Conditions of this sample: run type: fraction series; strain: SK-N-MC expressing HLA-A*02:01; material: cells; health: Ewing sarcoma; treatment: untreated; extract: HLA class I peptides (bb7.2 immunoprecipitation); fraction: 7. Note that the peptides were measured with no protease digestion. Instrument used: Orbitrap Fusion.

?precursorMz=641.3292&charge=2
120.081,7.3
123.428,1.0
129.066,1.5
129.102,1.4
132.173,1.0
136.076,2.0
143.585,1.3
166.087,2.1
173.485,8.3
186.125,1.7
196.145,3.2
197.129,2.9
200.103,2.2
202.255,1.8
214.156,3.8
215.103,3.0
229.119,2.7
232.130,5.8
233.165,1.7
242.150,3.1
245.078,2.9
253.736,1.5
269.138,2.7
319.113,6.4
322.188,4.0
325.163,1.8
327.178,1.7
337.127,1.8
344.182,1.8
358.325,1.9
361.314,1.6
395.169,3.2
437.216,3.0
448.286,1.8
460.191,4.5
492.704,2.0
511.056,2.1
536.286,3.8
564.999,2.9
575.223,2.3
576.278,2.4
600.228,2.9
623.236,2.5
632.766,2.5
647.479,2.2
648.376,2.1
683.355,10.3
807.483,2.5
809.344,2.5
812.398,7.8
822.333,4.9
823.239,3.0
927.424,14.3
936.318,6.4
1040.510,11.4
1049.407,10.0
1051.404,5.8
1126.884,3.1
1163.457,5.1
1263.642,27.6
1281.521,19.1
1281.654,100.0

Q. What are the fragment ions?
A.
120.081: immonium F
166.087: y1
214.156: a2
242.150: b2
322.188: y2
437.216: y3
536.286: y4
683.355: y5
812.398: y6
927.424: y7
1040.510: y8
1281.654: precursor

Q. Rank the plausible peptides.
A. QLIDEFVDRF
ID confidence: 99%
Other candidates: nothing close

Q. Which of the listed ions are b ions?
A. b2.

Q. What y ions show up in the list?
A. y1, y2, y3, y4, y5, y6, y7 and y8.

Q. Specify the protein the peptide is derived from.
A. Cohesin subunit SA-1 (STAG1, Q8WVM7), residues 660 to 669.